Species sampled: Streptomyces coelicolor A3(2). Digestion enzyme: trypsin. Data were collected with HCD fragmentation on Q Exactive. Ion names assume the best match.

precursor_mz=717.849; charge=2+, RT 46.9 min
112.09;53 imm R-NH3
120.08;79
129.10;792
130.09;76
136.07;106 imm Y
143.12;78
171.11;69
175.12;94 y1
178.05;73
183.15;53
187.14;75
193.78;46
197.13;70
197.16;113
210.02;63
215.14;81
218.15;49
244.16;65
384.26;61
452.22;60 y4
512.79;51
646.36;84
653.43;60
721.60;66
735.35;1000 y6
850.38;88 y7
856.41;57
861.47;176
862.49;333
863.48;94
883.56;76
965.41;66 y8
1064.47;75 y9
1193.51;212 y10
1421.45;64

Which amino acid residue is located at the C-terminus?
That is arginine (R).

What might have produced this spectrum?
KIEVDDPWGYGR
Probability correct: 99%

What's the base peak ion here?
At m/z 735.35 the ion is y6, which denotes the last 6 residues (PWGYGR), charge 1+.

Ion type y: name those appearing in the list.
y1, y4, y6, y7, y8, y9 and y10.

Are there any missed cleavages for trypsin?
Number missed: 1, directly after K1.

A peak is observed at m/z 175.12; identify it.
The peak at m/z 175.12 is assigned to y1, which represents the last residue (R), charge 1+.